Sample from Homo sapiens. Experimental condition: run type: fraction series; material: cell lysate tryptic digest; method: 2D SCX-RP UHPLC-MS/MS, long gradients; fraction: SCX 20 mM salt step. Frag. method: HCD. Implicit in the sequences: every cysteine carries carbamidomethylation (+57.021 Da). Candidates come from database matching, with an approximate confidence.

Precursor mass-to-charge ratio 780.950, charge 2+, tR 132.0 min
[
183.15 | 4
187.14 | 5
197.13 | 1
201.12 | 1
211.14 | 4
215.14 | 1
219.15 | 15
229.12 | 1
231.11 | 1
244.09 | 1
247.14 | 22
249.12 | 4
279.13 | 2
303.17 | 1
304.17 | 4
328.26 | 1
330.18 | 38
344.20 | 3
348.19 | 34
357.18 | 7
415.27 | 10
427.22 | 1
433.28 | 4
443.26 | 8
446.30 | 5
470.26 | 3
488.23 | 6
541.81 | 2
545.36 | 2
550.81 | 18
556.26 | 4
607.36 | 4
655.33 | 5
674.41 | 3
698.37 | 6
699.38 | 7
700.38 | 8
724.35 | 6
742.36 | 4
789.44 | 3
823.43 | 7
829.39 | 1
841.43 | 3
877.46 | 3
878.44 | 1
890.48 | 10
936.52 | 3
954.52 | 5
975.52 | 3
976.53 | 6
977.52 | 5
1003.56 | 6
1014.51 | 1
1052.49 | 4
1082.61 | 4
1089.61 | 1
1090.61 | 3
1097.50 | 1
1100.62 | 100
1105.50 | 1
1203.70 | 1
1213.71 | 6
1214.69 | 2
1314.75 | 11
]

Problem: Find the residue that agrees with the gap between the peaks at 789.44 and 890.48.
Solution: The match is threonine (T): gap 101.04, residue mass 101.05.

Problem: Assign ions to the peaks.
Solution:
446.30,y4+
545.36,y5+
674.41,y6+
789.44,y7+
890.48,y8+
1003.56,y9+
1100.62,y10+
550.81,y10++
1213.71,y11+
607.36,y11++
1314.75,y12+
247.14,b2+
348.19,b3+
1082.61,y10-H2O+
541.81,y10-H2O++
330.18,b3-H2O+
443.26,b4-H2O+
219.15,a2+
183.15,LP-CO internal
187.14,TL-CO internal
197.13,TL-H2O internal
201.12,Q(+0.98)V-CO internal
211.14,LP internal
215.14,TL internal
229.12,Q(+0.98)V internal
231.11,FT-H2O internal
249.12,FT internal
427.22,PLTD internal
556.26,PLTDQ(+0.98) internal
655.33,PLTDQ(+0.98)V internal

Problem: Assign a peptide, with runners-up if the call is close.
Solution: VFTLPLTDQ(+0.98)VSVIK
Est. probability: 0.99
Other possibilities: nothing close